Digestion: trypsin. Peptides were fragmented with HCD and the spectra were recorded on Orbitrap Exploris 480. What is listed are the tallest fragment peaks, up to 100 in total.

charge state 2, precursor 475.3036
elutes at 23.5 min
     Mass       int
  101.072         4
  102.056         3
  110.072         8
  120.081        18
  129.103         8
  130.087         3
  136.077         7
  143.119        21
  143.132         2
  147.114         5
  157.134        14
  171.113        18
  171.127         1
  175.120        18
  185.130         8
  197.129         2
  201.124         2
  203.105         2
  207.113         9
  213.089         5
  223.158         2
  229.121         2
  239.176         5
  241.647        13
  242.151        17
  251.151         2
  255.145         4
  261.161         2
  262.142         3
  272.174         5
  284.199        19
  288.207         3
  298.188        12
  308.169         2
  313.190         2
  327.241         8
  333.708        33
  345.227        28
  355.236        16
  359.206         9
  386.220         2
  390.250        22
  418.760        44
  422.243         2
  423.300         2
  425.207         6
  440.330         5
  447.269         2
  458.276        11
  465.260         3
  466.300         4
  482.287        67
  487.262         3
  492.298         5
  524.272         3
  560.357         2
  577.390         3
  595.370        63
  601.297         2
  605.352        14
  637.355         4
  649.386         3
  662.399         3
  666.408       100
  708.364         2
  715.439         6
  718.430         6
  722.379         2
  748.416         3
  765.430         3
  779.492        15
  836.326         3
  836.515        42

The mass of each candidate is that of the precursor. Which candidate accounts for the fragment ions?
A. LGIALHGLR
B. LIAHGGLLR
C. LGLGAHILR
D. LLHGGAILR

The answer is A.

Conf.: secure, 99%
Interpreted peaks: 175.120 y1, 288.207 y2, 345.227 y3, 482.287 y4, 241.647 y4^2, 595.370 y5, 298.188 y5^2, 666.408 y6, 333.708 y6^2, 779.492 y7, 390.250 y7^2, 836.515 y8, 418.760 y8^2, 171.113 b2, 284.199 b3, 355.236 b4, 662.399 b7, 465.260 y4-NH3, 649.386 y6-NH3, 143.119 a2, 327.241 a4, 466.300 prec-H2O^2, 157.134 IA-CO internal, 185.130 IA internal, 223.158 LH-CO internal, 242.151 GIA internal, 251.151 LH internal, 110.072 immonium H